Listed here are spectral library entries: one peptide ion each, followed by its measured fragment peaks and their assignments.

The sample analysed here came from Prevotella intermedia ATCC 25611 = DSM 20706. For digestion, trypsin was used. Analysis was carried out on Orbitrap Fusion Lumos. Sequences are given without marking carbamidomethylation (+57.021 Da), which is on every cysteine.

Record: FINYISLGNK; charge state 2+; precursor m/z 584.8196
```
86.096; 405 = L/I immonium,
101.071; 55,
102.055; 49,
110.071; 196,
129.102; 176 = y1-H2O+,
131.081; 38,
136.075; 132 = Y immonium,
147.112; 89 = y1+,
159.076; 79,
171.112; 89,
173.128; 121,
175.118; 270,
178.242; 43,
183.112; 146,
201.123; 154,
216.098; 86,
221.103; 46,
240.134; 42 = int SLG-H2O,
246.156; 43,
249.098; 100,
251.150; 80,
254.150; 175,
258.107; 42,
258.145; 37 = int SLG,
262.151; 73,
267.109; 81,
288.119; 49,
318.177; 78 = y3+,
338.145; 88,
384.721; 557,
425.177; 132,
431.261; 85 = y4+,
440.237; 184,
448.233; 40,
449.243; 181,
464.228; 46,
484.761; 328,
510.267; 146 = a4+,
515.256; 41,
518.293; 723 = y5+,
519.270; 79,
519.773; 89,
528.277; 999,
538.262; 197 = b4+,
563.261; 42,
575.812; 155 = precursor-H2O++,
580.258; 40,
623.349; 38 = a5+,
631.377; 763 = y6+,
646.297; 60,
651.344; 91 = b5+,
710.297; 92,
717.334; 148,
720.369; 41 = b6-H2O+,
738.373; 46 = b6+,
768.435; 559,
781.331; 97,
782.334; 142,
897.477; 203,
968.514; 324,
989.441; 60,
1053.440; 59,
1054.443; 70,
1055.547; 323
```
Certainty: strong, 90%

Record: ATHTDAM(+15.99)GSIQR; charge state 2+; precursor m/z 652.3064
```
110.071; 735 = H immonium,
129.102; 158,
138.065; 82,
145.096; 65 = a2+,
147.112; 49,
158.092; 52 = y1-NH3+,
173.091; 57 = b2+,
175.118; 295 = y1+,
193.108; 46,
195.087; 65,
211.118; 46 = int TH-CO,
221.103; 46 = int TH-H2O,
239.113; 408 = int TH,
248.113; 152,
266.124; 151,
274.129; 182,
286.150; 78 = y2-NH3+,
292.140; 241 = b3-H2O+,
303.177; 60 = y2+,
310.150; 483 = b3+,
354.140; 75 = int HTD,
367.173; 46,
393.189; 53 = b4-H2O+,
411.198; 164 = b4+,
416.262; 59 = y3+,
503.291; 45 = y4+,
508.214; 61 = b5-H2O+,
525.259; 641,
526.224; 127 = b5+,
534.264; 575 = y10-CH4SO++,
557.258; 662 = y10-H2O++,
560.314; 293 = y5+,
566.263; 860 = y10++,
571.769; 62,
575.783; 68,
579.250; 53 = b6-H2O+,
580.774; 44,
581.276; 58,
584.787; 112 = y11-CH4SO++,
593.787; 46,
597.261; 65 = b6+,
602.296; 94,
603.770; 56,
607.782; 103 = y11-H2O++,
611.302; 419,
612.773; 129,
616.786; 108 = y11++,
620.307; 443 = precursor-CH4SO++,
634.293; 178,
643.300; 342 = precursor-H2O++,
643.350; 199 = y6-CH4SO+,
707.350; 137 = y6+,
714.388; 440 = y7-CH4SO+,
778.386; 317 = y7+,
829.415; 585 = y8-CH4SO+,
893.414; 539 = y8+,
912.454; 83,
930.463; 999 = y9-CH4SO+,
940.447; 71,
976.451; 92 = y9-H2O+,
994.461; 802 = y9+,
1004.448; 58,
1067.523; 115 = y10-CH4SO+,
1132.521; 52
```
Certainty: very strong, 99%

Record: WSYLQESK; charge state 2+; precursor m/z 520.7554
```
84.044; 58 = E-H2O immonium,
84.080; 104 = K-NH3 immonium,
86.096; 513 = L/I immonium,
101.071; 155 = Q immonium,
102.055; 64 = E immonium,
110.071; 73,
115.086; 113,
120.080; 118,
129.102; 423 = y1-H2O+,
130.065; 329,
130.086; 125 = y1-NH3+,
132.080; 248,
132.102; 56,
136.075; 500 = Y immonium,
142.065; 57,
143.081; 178,
147.113; 202 = y1+,
156.081; 64,
159.091; 999 = W immonium,
159.099; 59,
169.097; 51,
170.060; 336,
175.118; 73,
183.149; 63,
186.123; 114,
197.128; 85,
200.103; 120,
214.118; 95,
226.082; 125,
228.114; 72,
229.098; 97,
234.145; 297 = y2+,
242.150; 92 = int LQ,
244.093; 226,
246.124; 54 = y4++,
249.160; 75,
251.102; 56 = int SY,
257.092; 221,
258.109; 90 = int QE,
274.118; 107 = b2+,
278.114; 103,
310.213; 71,
344.124; 69,
345.177; 164 = y3-H2O+,
361.149; 52,
363.188; 157 = y3+,
392.160; 121,
404.259; 103,
419.172; 58 = b3-H2O+,
420.156; 61,
441.308; 95,
473.236; 118 = y4-H2O+,
474.220; 166 = y4-NH3+,
491.247; 248 = y4+,
498.247; 56,
566.366; 51,
604.332; 353 = y5+,
616.305; 87,
697.461; 115,
767.395; 334 = y6+,
794.458; 57,
808.494; 62,
826.445; 114,
854.427; 537 = y7+
```
Certainty: very strong, 99%

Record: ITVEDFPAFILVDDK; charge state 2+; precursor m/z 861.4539
```
120.080; 113 = F immonium,
129.102; 77 = y1-H2O+,
142.122; 126,
147.113; 73 = y1+,
169.097; 117 = int PA,
173.128; 289 = int TV-CO,
178.244; 57,
183.113; 78 = int TV-H2O,
187.144; 355 = a2+,
197.128; 571 = b2-H2O+,
201.123; 354 = int TV,
215.139; 439 = b2+,
227.175; 45 = int IL,
229.118; 209 = int VE,
231.113; 49,
235.108; 50 = int DF-CO,
245.077; 112 = int ED,
251.176; 48,
261.160; 57 = int FI,
262.140; 263 = y2+,
263.102; 46 = int DF,
296.197; 336 = b3-H2O+,
302.150; 75,
312.155; 44 = int TVE-H2O,
316.166; 390 = int FPA,
330.166; 78 = int TVE,
332.197; 47 = int AFI,
344.145; 323 = int VED,
374.244; 57 = int FIL,
377.167; 289 = y3+,
392.145; 69 = int EDF,
401.254; 138,
429.250; 345 = int PAFI,
431.192; 54 = int DFPA,
443.214; 48 = int LVDD,
445.194; 104 = int TVED,
475.182; 46,
476.235; 252 = y4+,
514.339; 57,
528.318; 52,
542.224; 46,
542.334; 281 = int PAFIL,
558.283; 54,
574.250; 55,
576.319; 49,
578.260; 92,
589.319; 547 = y5+,
641.402; 129 = int PAFILV,
689.292; 52,
691.346; 51,
702.402; 224 = y6+,
707.303; 56,
756.428; 90,
849.471; 158 = y7+,
871.456; 48,
903.498; 55,
920.506; 84 = y8+,
999.553; 44 = y9-H2O+,
1017.560; 999 = y9+,
1164.626; 229 = y10+,
1279.655; 209 = y11+,
1390.680; 54 = y12-H2O+,
1408.696; 218 = y12+,
1507.762; 107 = y13+
```
Certainty: very strong, 99%